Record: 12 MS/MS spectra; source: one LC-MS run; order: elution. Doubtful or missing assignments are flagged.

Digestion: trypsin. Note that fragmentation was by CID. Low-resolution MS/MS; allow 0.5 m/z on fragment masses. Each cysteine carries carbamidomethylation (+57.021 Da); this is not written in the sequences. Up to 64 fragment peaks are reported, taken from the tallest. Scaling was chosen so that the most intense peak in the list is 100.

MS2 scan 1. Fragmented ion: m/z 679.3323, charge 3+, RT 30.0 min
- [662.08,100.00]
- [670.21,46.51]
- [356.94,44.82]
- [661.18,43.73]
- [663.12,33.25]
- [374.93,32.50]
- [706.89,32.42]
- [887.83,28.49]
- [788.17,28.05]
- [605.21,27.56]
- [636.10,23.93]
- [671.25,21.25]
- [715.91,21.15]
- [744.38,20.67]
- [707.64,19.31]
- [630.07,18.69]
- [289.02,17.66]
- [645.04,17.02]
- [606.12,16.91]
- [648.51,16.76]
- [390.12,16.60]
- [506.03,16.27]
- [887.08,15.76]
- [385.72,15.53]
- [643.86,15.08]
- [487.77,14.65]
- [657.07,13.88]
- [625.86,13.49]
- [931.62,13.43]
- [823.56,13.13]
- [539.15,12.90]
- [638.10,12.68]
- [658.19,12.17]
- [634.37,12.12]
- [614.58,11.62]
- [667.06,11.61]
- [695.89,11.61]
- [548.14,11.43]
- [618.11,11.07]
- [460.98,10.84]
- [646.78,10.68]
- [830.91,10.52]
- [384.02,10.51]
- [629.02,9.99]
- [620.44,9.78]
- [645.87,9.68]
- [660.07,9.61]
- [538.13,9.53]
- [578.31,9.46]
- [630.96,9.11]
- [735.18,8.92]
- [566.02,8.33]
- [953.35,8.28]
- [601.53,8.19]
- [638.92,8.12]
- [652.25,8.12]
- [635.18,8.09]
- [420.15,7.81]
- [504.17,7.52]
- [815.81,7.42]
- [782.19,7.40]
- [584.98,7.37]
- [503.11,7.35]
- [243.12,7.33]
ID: not identified

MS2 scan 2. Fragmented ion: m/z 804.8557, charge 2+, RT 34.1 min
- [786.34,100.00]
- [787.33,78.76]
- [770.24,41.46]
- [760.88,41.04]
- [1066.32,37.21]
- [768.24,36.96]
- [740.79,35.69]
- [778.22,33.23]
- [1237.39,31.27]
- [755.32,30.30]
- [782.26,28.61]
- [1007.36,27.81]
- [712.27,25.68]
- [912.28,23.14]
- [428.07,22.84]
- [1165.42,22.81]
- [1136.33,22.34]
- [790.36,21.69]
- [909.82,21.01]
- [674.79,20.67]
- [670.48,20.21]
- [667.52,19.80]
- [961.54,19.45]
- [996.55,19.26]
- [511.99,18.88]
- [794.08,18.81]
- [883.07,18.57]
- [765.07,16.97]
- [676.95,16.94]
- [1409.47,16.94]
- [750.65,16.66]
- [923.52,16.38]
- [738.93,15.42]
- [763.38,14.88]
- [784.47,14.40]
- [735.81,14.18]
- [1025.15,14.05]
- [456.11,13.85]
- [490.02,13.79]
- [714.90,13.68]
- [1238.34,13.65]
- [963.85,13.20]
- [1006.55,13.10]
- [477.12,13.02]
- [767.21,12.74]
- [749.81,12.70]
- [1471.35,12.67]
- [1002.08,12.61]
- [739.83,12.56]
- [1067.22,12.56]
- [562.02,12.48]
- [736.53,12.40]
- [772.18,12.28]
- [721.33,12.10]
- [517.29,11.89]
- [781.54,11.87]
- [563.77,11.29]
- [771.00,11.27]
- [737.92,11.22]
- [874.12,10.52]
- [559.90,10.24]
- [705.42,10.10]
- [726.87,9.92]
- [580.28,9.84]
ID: AQN(+0.98)EVGSDACVCAVK [0.30]
Ions assigned: 1066.32 = y10; 1165.42 = y11; 790.36 = y7-NH3; 1409.47 = y13; 477.12 = y4; 1067.22 = y10 13C; 736.53 = y6; 705.42 = y13++

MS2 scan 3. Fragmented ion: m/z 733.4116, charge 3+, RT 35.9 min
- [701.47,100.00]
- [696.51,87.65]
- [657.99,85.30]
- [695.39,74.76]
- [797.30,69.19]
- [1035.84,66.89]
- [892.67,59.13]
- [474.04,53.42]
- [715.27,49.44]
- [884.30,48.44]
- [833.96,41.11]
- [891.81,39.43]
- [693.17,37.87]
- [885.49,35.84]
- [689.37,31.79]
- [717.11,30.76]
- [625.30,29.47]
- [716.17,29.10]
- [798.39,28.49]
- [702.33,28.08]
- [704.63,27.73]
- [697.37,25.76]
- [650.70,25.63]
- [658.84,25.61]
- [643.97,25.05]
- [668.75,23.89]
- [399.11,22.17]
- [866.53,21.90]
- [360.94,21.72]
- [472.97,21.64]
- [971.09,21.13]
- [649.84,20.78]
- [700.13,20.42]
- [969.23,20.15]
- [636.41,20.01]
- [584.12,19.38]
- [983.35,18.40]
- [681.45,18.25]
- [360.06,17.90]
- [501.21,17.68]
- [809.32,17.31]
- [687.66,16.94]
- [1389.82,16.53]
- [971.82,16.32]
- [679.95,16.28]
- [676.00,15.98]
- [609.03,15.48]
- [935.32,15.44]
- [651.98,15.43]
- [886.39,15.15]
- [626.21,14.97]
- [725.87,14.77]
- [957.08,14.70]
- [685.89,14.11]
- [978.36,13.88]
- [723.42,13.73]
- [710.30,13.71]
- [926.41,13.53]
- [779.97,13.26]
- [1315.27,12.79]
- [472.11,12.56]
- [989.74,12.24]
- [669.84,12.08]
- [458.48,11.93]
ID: KEASPAPKPPVLVSPSGSPQPK [0.99]
Molecular formula: C99H164N26O30 | Calculated mass: 2197.2107 Da
Ions assigned: 701.47 = b14++; 657.99 = b13++; 695.39 = y14++; 797.30 = y8; 1035.84 = y21++; 884.30 = y9; 891.81 = y18++; 798.39 = y8 13C; 399.11 = b4-NH3 or y8++; 866.53 = y9-H2O; 971.09 = y20++; 700.13 = y7; 969.23 = b20-H2O++; 584.12 = b6; 983.35 = y10; 681.45 = b7; 809.32 = b8; 1389.82 = y14; 978.36 = b20++

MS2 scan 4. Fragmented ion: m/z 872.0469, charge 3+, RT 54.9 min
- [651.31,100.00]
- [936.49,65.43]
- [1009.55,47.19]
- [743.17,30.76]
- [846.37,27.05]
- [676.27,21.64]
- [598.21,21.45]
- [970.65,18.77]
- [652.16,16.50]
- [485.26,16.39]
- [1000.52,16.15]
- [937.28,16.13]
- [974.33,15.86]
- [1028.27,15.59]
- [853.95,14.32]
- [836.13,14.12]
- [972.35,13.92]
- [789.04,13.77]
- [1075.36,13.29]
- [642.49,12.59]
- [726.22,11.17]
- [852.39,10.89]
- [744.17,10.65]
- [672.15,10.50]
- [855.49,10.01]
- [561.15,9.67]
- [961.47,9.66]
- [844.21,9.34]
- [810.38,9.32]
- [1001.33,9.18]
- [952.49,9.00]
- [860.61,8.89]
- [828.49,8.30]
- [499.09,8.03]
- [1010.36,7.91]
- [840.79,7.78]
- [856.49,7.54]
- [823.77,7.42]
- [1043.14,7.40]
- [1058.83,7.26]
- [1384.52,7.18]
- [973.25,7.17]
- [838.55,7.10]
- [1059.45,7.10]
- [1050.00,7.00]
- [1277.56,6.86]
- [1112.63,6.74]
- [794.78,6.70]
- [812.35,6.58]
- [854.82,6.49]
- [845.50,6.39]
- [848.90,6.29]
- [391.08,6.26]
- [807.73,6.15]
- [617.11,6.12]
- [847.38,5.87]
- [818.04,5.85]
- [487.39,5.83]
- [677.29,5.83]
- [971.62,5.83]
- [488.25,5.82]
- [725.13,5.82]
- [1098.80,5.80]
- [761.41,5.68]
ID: EEAAEAAAPASQNGDDLEN(+0.98)LEDPEK [0.45] or EEAAEAAAPASQN(+0.98)GDDLENLEDPEK [0.35] or EEAAEAAAPASQ(+0.98)NGDDLENLEDPEK [0.05]
These differ only in where the modification sits.
Ions assigned (first sequence): 936.49 = y17++; 743.17 = b8; 974.33 = y8; 972.35 = y18++; 852.39 = y15++; 744.17 = b8 13C; 672.15 = b7; 1043.14 = y20++; 617.11 = y5; 725.13 = b8-H2O

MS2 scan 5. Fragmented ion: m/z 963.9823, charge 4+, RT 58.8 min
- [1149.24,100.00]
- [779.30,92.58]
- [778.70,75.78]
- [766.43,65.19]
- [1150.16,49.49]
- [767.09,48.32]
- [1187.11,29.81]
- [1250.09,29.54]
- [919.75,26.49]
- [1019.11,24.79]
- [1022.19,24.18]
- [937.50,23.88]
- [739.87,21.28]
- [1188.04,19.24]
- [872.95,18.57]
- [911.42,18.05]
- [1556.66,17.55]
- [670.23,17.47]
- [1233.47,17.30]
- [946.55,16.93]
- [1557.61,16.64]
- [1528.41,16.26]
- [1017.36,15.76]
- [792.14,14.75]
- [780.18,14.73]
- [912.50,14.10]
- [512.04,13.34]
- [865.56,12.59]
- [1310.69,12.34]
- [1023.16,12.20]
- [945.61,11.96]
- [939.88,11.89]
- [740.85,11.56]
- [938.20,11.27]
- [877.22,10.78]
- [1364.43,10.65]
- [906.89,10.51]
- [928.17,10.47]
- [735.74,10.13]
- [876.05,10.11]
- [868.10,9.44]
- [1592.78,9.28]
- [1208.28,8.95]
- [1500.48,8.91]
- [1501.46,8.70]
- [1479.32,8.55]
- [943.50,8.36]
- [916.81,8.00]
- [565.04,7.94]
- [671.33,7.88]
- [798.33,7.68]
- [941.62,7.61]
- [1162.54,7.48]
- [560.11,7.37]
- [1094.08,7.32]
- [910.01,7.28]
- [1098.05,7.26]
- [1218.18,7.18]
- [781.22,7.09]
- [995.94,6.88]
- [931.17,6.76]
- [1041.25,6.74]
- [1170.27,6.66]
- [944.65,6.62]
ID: KGSPDQPQALPLPEQAQEQAQEQAQEQVQPKPLES isolated at M+1 [0.40]
Ions assigned: 1250.09 = b23++; 1022.19 = b19++; 670.23 = y6; 512.04 = b10++; 1310.69 = y23++; 1592.78 = y14-H2O; 671.33 = y6 13C; 798.33 = y7; 1098.05 = y19++

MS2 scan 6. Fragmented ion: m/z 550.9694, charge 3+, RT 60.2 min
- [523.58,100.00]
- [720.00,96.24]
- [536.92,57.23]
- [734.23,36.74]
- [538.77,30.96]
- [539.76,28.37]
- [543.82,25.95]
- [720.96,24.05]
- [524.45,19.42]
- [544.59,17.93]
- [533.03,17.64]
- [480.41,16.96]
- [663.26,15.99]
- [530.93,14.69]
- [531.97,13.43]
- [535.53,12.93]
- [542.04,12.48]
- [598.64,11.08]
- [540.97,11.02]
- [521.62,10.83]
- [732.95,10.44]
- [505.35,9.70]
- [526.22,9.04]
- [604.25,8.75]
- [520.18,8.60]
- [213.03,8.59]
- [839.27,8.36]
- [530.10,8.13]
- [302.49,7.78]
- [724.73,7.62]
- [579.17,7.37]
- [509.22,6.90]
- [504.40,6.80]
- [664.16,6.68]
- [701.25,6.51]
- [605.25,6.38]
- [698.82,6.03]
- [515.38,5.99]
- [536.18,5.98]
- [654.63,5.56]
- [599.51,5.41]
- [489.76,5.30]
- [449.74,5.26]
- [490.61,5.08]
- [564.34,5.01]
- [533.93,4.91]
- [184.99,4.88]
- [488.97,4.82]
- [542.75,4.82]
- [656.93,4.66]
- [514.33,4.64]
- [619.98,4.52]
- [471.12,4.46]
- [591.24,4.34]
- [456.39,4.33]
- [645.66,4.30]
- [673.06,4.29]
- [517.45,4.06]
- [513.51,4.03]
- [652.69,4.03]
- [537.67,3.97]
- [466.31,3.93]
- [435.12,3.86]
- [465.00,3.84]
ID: unknown

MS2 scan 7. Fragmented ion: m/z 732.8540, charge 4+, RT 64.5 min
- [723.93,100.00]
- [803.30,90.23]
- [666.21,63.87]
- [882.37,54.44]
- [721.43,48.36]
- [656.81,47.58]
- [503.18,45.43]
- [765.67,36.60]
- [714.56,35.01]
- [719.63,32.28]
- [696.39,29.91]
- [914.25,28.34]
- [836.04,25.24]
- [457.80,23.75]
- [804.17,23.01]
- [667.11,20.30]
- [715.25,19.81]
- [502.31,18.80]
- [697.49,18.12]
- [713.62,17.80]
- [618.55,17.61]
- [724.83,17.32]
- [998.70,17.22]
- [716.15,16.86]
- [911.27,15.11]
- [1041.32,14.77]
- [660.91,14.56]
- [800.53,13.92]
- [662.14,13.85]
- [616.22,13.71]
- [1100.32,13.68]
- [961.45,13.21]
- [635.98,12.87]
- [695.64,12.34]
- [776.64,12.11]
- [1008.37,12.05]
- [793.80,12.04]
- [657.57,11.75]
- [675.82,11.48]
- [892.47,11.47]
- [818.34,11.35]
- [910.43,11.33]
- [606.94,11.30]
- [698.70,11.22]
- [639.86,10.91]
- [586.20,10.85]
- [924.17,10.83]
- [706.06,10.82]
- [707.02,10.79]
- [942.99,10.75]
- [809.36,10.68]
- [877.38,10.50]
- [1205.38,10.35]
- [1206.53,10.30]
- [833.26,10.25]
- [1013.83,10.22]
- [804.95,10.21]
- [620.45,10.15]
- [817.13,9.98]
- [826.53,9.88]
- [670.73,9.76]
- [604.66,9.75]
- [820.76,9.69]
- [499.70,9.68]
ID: AGHPFMWN(+0.98)EHLGYVLTCPSNLGTGLR [0.45]
Ions assigned: 503.18 = y5; 616.22 = y6; 1100.32 = b19++; 877.38 = b15++

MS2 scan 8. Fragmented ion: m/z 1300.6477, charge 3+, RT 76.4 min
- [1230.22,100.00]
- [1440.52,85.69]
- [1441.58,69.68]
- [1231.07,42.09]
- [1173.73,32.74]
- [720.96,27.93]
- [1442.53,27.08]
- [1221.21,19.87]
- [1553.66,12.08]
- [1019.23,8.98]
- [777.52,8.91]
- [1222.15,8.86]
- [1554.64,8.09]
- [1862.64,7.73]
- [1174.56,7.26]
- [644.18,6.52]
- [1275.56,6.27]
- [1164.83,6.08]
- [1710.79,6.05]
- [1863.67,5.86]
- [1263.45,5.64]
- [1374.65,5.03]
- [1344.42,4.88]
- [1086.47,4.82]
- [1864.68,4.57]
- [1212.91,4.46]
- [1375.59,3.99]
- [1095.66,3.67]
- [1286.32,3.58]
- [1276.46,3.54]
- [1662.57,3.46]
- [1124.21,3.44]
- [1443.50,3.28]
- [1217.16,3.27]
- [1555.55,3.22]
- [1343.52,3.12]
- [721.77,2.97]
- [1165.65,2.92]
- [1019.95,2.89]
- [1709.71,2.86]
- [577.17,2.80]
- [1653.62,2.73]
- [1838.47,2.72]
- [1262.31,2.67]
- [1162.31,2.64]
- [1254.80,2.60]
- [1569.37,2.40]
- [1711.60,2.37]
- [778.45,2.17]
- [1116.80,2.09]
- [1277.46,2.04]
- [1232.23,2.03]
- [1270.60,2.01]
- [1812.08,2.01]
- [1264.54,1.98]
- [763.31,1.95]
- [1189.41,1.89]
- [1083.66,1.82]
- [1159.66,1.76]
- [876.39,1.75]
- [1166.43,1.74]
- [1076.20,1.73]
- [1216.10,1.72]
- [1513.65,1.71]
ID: SHPSAPWTGQIIVTEEEPTEGVIPGPPTDLSVTEATR isolated at M+1 [0.85]
Molecular formula: C171H268N44O60 | Calculated mass: 3897.9272 Da
Ions assigned: 1230.22 = b23++; 1440.52 = y14; 1441.58 = y14 13C; 1173.73 = b22++; 720.96 = y14++; 1221.21 = b23-H2O++; 1553.66 = y15; 1019.23 = y20++; 777.52 = y15++; 1554.64 = y15 13C; 1275.56 = b12; 1374.65 = b13; 1086.47 = b20-H2O++; 1375.59 = b13 13C; 1095.66 = b20++; 1276.46 = b12 13C; 1124.21 = b21++; 1343.52 = y13; 1709.71 = y17; 1162.31 = b11; 1189.41 = y11; 876.39 = y8

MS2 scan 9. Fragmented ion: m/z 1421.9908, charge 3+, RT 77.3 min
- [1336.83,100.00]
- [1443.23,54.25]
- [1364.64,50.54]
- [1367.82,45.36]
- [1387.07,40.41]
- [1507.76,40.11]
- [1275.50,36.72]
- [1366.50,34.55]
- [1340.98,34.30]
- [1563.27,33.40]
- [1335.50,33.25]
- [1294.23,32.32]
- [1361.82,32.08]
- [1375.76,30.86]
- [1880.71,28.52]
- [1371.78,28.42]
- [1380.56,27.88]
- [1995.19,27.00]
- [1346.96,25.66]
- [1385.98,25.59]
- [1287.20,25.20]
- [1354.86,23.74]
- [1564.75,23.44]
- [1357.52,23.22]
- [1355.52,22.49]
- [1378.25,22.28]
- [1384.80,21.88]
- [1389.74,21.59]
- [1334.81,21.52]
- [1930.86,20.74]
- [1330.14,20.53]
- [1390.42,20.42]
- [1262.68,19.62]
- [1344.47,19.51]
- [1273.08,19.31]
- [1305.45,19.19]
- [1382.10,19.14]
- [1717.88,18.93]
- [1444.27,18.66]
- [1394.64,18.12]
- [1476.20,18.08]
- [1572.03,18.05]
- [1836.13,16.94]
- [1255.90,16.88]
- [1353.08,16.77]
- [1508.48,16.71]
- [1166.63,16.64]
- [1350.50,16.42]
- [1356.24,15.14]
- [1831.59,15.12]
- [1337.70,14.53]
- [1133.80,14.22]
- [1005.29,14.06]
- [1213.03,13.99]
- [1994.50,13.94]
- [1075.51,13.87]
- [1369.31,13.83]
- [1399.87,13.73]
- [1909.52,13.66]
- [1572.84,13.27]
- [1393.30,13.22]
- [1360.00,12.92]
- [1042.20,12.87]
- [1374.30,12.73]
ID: not identified

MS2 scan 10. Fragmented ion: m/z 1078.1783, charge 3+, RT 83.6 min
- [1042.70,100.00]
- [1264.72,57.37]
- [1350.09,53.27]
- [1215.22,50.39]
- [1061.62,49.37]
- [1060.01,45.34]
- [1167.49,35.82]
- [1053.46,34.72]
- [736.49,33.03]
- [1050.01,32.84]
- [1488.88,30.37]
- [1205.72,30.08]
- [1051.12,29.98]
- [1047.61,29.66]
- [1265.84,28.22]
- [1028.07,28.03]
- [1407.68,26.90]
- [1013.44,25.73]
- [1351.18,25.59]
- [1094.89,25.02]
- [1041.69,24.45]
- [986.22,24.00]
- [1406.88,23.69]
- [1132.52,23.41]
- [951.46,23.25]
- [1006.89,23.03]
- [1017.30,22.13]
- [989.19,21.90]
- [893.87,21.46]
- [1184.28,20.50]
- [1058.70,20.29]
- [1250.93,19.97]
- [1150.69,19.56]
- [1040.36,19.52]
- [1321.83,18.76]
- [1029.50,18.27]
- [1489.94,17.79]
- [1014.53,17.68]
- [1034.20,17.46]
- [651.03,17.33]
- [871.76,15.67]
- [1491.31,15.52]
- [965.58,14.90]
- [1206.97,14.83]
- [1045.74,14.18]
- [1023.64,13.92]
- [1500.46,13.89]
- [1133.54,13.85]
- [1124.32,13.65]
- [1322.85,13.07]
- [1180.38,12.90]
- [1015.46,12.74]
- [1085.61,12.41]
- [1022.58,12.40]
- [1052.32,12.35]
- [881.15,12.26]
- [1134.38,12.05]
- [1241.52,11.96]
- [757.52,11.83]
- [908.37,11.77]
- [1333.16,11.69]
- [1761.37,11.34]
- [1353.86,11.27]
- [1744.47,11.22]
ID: QGSTTDN(+0.98)ACHLFAELDPNQPASAIVNFVSK [0.20] or QGSTTDNACHLFAELDPNQPASAIVN(+0.98)FVSK [0.20] or Q(+0.98)GSTTDNACHLFAELDPNQPASAIVNFVSK [0.10]
These differ only in where the modification sits.
Ions assigned (first sequence): 1264.72 = y23++; 736.49 = y14++; 1132.52 = y11; 1491.31 = b28-H2O++; 1500.46 = b28++; 1133.54 = y11 13C; 908.37 = a9

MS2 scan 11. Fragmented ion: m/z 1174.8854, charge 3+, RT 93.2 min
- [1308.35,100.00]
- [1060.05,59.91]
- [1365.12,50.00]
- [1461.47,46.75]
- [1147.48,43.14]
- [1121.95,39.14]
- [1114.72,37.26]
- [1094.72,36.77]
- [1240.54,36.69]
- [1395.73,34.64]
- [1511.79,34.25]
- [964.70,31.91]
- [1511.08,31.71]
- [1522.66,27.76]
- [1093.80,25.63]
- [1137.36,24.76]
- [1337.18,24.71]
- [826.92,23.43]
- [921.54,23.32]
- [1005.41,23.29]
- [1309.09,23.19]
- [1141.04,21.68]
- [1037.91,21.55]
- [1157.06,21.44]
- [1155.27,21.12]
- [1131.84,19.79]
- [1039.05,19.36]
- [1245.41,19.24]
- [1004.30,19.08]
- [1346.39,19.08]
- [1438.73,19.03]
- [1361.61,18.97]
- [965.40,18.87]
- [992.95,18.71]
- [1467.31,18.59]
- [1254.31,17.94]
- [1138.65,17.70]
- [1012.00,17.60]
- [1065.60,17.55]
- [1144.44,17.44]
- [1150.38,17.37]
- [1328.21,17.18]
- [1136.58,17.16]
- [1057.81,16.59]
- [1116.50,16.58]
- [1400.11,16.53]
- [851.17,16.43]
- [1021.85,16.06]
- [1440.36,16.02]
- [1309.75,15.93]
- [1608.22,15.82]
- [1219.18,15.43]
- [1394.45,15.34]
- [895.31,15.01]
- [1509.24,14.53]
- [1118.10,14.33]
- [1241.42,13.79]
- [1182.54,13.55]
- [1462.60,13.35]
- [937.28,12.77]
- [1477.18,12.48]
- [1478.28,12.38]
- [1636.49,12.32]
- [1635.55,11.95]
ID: PRAGGAESGPEEDALSLGAEACNFMQPLGGRSYK [0.20] or IEFEQFLPM(+15.99)MQAISNNKDQGGYEDFVEGLR isolated at M+1 [0.10]
Ions assigned (first sequence): 1005.41 = y9 or y28+++; 1138.65 = b12; 1136.58 = y10; 1635.55 = y32++

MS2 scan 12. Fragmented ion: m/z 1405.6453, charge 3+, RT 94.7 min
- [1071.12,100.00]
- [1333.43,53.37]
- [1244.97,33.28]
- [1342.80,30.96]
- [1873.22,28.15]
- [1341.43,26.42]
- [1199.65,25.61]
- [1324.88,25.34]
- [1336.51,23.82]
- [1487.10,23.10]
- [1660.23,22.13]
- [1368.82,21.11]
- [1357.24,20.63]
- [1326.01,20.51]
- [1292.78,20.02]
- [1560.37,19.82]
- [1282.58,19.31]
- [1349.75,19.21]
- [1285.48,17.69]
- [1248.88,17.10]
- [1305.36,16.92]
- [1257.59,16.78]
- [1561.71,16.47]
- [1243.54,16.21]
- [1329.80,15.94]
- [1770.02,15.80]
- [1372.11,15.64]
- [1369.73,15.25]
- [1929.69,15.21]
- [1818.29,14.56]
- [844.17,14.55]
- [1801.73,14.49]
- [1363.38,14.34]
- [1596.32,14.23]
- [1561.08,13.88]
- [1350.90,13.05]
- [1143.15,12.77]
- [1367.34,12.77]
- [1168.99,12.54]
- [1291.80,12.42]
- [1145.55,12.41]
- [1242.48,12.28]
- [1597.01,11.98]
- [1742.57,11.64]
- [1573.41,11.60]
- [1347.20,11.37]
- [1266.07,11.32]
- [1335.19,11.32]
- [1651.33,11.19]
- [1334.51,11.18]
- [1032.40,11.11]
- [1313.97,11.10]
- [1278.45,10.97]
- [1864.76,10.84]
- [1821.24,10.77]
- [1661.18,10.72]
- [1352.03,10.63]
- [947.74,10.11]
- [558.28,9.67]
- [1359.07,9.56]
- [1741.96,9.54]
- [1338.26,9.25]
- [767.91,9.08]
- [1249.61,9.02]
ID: LNEIDFYEAFMEEPMTIPDKPN(+0.98)SEEEIVSFVEEHR [0.50] or LNEIDFYEAFMEEPMTIPDKPNSEEEIVSFVEEHR isolated at M+1 [0.15]
The extra dalton could be deamidation or an isotope peak.
Ions assigned (first sequence): 1071.12 = y18++; 1244.97 = y10; 1873.22 = y31++; 1487.10 = y25++; 1357.24 = y23++ or b23++; 1292.78 = y22++; 1929.69 = y16 or y32++; 1801.73 = y15; 1596.32 = y27++; 1561.08 = y26++; 1242.48 = b10; 1742.57 = y29++; 1313.97 = b22++; 558.28 = y9++